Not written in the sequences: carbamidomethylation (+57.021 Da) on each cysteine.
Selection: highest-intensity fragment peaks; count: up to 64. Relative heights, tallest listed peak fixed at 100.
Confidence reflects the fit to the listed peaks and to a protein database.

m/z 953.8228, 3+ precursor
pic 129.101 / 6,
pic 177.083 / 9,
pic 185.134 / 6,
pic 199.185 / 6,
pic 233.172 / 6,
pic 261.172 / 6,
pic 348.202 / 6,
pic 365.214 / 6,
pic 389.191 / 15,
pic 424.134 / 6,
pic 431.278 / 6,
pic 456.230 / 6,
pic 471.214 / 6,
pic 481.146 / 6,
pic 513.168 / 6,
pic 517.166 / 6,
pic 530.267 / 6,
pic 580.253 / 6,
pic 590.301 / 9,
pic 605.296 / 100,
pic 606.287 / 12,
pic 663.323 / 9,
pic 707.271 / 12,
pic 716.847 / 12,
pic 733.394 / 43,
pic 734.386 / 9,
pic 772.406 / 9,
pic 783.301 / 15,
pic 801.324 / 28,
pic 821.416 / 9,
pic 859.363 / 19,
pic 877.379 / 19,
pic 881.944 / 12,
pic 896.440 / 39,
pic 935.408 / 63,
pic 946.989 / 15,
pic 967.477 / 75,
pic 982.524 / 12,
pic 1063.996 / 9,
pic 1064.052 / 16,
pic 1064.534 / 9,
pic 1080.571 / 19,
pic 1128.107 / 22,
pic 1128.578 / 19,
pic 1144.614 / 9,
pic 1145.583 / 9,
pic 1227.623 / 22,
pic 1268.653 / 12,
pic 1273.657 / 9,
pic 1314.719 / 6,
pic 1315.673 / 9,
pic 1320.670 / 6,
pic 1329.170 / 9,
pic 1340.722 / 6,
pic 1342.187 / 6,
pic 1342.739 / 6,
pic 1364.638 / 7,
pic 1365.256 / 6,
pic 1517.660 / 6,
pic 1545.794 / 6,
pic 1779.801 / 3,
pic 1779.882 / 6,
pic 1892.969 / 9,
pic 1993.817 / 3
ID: IIGFDNTRQVQCISFIAYKPPSFTG
Estimated probability: 0.90
Chemical formula: C131H199N33O37S
Matched intensity: 49%
Bond coverage: 11 of 24
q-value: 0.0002
Interpreted peaks:
y6: 605.296
b12(2+): 716.847
y7: 733.394
b15-NH3(2+): 881.944
y8: 896.440
b16(2+): 946.989
y9: 967.477
b17(2+): 982.524
b18(2+): 1064.052
y10: 1080.571
b19(2+): 1128.107
b10: 1144.614
y11: 1227.623
b22(2+): 1268.653
b23(2+): 1342.187
b13: 1545.794
b15: 1779.882
b16: 1892.969

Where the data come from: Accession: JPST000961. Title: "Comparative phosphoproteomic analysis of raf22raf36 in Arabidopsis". The sample was taken from Arabidopsis thaliana. The proteins had been digested by trypsin. Mass spectrometer used: TripleTOF 5600.